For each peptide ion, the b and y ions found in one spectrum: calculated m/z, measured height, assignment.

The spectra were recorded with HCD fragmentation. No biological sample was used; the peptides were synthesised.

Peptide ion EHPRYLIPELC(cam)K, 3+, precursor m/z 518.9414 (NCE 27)
Mz 147.113 Int 3 y1
Mz 267.109 Int 26 b2
Mz 307.143 Int 7 y2
Mz 323.665 Int 37 y5++
Mz 342.167 Int 1 b5++
Mz 380.207 Int 1 y6++
Mz 398.709 Int 18 b6++
Mz 420.228 Int 8 y3
Mz 455.251 Int 15 b7++
Mz 503.777 Int 1 b8++
Mz 549.270 Int 4 y4
Mz 568.298 Int 2 b9++
Mz 596.331 Int 1 y9++
Mz 624.840 Int 1 b10++
Mz 644.858 Int 100 y10++
Mz 646.323 Int 84 y5
Mz 683.326 Int 1 b5
Mz 704.856 Int 1 b11++
Mz 713.387 Int 1 y11++
Mz 759.407 Int 5 y6
Mz 796.410 Int 11 b6
Mz 909.494 Int 10 b7
Mz 1035.554 Int 1 y8
Mz 1135.589 Int 1 b9
Mz 1248.674 Int 1 b10

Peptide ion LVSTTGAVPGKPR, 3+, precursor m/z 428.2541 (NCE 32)
Mz 175.119 Int 1 y1
Mz 213.160 Int 11 b2
Mz 272.172 Int 6 y2
Mz 277.674 Int 21 y5++
Mz 300.192 Int 1 b3
Mz 327.208 Int 2 y6++
Mz 362.727 Int 1 y7++
Mz 391.238 Int 3 y8++
Mz 400.267 Int 1 y3
Mz 441.761 Int 6 y9++
Mz 457.288 Int 8 y4
Mz 492.285 Int 2 y10++
Mz 535.801 Int 5 y11++
Mz 554.341 Int 100 y5
Mz 559.309 Int 1 b6
Mz 585.336 Int 1 y12++
Mz 630.346 Int 1 b7
Mz 653.409 Int 11 y6
Mz 724.446 Int 5 y7
Mz 781.468 Int 14 y8
Mz 882.516 Int 9 y9
Mz 983.563 Int 1 y10
Mz 1070.595 Int 1 y11

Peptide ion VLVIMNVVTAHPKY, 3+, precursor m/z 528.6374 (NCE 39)
Mz 182.081 Int 7 y1
Mz 213.160 Int 100 b2
Mz 272.648 Int 1 y4++
Mz 308.166 Int 1 y5++
Mz 310.176 Int 4 y2
Mz 312.228 Int 13 b3
Mz 358.690 Int 1 y6++
Mz 407.229 Int 38 y3
Mz 408.224 Int 8 y7++
Mz 425.312 Int 3 b4
Mz 457.758 Int 1 y8++
Mz 514.780 Int 1 y9++
Mz 544.288 Int 14 y4
Mz 556.353 Int 1 b5
Mz 580.300 Int 2 y10++
Mz 615.325 Int 5 y5
Mz 636.842 Int 1 y11++
Mz 670.396 Int 2 b6
Mz 716.373 Int 20 y6
Mz 769.464 Int 1 b7
Mz 815.441 Int 21 y7
Mz 914.509 Int 7 y8
Mz 1028.552 Int 10 y9
Mz 1159.593 Int 9 y10
Mz 1272.677 Int 1 y11

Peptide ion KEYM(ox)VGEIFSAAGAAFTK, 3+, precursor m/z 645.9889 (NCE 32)
Mz 147.113 Int 21 y1
Mz 211.108 Int 5 b3++
Mz 248.160 Int 26 y2
Mz 284.625 Int 4 b4++
Mz 362.670 Int 6 b6++
Mz 395.229 Int 24 y3
Mz 427.192 Int 14 b7++
Mz 466.266 Int 14 y4
Mz 483.734 Int 5 b8++
Mz 537.303 Int 13 y5
Mz 557.268 Int 5 b9++
Mz 568.244 Int 9 b4
Mz 594.325 Int 97 y6
Mz 600.784 Int 4 b10++
Mz 665.362 Int 100 y7
Mz 667.312 Int 20 b5
Mz 724.333 Int 10 b6
Mz 736.399 Int 55 y8
Mz 771.369 Int 5 b15++
Mz 823.431 Int 72 y9
Mz 853.376 Int 95 b7
Mz 904.432 Int 5 y17++
Mz 966.460 Int 77 b8
Mz 970.499 Int 33 y10
Mz 1083.583 Int 8 y11
Mz 1113.529 Int 13 b9

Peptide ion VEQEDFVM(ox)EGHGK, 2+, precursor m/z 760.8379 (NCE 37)
Mz 147.113 Int 10 y1
Mz 204.134 Int 57 y2
Mz 229.118 Int 97 b2
Mz 341.193 Int 74 y3
Mz 357.177 Int 33 b3
Mz 398.215 Int 90 y4
Mz 460.718 Int 4 y8++
Mz 486.219 Int 5 b4
Mz 527.257 Int 75 y5
Mz 601.246 Int 17 b5
Mz 674.293 Int 100 y6
Mz 748.315 Int 5 b6
Mz 773.361 Int 65 y7
Mz 920.429 Int 49 y8
Mz 1035.456 Int 55 y9
Mz 1164.499 Int 37 y10
Mz 1292.558 Int 10 y11

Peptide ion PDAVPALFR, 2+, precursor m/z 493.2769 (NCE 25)
Mz 175.119 Int 2 y1
Mz 213.087 Int 13 b2
Mz 284.124 Int 39 b3
Mz 302.184 Int 2 y5++
Mz 322.187 Int 1 y2
Mz 383.193 Int 33 b4
Mz 435.271 Int 1 y3
Mz 506.309 Int 2 y4
Mz 603.361 Int 100 y5
Mz 664.366 Int 1 b7
Mz 702.430 Int 8 y6
Mz 773.467 Int 17 y7
Mz 888.494 Int 15 y8